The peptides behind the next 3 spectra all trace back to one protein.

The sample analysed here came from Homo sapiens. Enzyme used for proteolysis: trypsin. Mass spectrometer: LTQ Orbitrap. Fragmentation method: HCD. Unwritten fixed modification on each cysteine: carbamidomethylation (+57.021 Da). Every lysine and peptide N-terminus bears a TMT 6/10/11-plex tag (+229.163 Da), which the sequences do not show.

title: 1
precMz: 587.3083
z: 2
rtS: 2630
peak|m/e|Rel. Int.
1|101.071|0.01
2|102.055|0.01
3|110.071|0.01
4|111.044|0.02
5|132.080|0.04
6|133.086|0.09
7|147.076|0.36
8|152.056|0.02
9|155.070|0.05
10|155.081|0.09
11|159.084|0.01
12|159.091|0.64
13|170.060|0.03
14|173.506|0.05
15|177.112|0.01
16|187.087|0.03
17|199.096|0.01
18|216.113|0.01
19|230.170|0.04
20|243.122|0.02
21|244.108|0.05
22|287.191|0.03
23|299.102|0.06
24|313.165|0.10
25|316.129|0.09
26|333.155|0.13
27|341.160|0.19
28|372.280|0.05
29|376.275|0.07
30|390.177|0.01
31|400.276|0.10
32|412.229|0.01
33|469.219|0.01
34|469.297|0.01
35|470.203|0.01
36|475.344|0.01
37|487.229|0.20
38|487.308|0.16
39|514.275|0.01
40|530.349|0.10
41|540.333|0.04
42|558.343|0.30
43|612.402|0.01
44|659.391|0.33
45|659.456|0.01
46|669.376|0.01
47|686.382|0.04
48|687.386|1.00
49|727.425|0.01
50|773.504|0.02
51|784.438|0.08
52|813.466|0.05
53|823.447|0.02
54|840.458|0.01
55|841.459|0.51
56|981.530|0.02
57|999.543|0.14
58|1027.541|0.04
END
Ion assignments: 101.07: immonium Q; 102.06: immonium E; 147.08: y1; 155.08: int PG; 159.09: immonium W; 216.11: int GW-CO; 230.17: tag ion; 244.11: int GW; 287.19: b1; 316.13: y2-NH3; 333.16: y2; 341.16: int PGW; 372.28: a2; 390.18: y3; 400.28: b2; 469.22: y4-H2O; 469.30: b3-H2O; 470.20: y4-NH3; 487.23: y4; 487.31: b3; 530.35: a4; 540.33: b4-H2O; 558.34: b4; 659.39: a5; 669.38: b5-H2O; 687.39: b5; 784.44: b6; 813.47: a7; 823.45: b7-H2O; 841.46: b7; 999.54: a8; 1027.54: b8
Hits:
1. GLSAEPGWQ: 0.99

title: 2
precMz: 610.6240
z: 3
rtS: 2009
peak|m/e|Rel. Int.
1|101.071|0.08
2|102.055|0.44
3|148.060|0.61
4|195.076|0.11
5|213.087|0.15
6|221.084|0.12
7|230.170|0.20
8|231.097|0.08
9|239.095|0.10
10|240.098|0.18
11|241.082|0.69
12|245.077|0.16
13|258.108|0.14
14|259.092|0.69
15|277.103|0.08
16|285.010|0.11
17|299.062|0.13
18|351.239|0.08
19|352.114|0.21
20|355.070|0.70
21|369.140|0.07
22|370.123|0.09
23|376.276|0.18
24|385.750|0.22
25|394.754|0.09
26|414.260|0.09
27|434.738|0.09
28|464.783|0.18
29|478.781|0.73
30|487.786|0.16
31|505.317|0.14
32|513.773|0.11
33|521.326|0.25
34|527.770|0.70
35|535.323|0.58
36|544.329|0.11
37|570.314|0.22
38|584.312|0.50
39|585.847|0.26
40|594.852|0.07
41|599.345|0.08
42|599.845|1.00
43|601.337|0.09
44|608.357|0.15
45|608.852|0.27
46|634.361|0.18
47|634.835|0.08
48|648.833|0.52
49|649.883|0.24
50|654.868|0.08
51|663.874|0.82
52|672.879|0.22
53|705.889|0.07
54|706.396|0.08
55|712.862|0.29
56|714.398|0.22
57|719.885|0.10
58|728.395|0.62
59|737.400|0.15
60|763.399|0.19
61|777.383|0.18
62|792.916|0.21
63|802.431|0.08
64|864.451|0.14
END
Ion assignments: 101.07: immonium Q; 102.06: immonium E; 148.06: y1; 230.17: tag ion; 240.10: int EQ-H2O; 258.11: int EQ; 259.09: y2-H2O; 277.10: y2; 351.24: b3++; 385.75: b4-H3PO4++; 414.26: b5-H3PO4++; 434.74: b4++; 478.78: b6-H3PO4++; 527.77: b6++; 535.32: b7-H3PO4++; 584.31: b7++; 599.85: b8-H3PO4++; 648.83: b8++; 663.87: b9-H3PO4++; 712.86: b9++; 728.40: b10-H3PO4++; 777.38: b10++; 792.92: b11-H3PO4++
Hits:
1. GGKS[Phospho]GELEQEEE: 0.99

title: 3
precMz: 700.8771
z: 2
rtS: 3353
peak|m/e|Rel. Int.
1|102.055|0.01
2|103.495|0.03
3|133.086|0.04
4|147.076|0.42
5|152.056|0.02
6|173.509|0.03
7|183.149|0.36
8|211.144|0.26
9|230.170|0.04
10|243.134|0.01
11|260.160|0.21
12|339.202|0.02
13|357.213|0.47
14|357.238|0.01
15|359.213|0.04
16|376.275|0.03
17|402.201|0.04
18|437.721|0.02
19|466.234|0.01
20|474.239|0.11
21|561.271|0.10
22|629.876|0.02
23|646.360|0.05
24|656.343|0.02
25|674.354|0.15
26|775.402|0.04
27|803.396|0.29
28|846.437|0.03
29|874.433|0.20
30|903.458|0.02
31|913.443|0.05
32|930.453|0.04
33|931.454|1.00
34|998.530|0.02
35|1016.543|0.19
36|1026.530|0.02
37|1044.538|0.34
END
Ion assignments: 102.06: immonium E; 147.08: y1; 183.15: int LP-CO; 211.14: int LP; 230.17: tag ion; 243.13: y2-NH3; 260.16: y2; 339.20: y3-H2O; 357.21: y3; 359.21: b1; 474.24: b2; 561.27: b3; 646.36: a4; 656.34: b4-H2O; 674.35: b4; 775.40: a5; 803.40: b5; 846.44: a6; 874.43: b6; 903.46: a7; 913.44: b7-H2O; 931.45: b7; 1016.54: a8; 1026.53: b8-H2O; 1044.54: b8
Hits:
1. EDSLEAGLPLQ: 0.99

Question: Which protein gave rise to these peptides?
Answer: Chromogranin-A (CHGA, P10645).

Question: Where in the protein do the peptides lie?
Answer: GLSAEPGWQ (216-224), GGKSGELEQEEE (319-330), EDSLEAGLPLQ (400-410).

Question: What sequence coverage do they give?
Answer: Covered: 32 of 457 residues = 7%.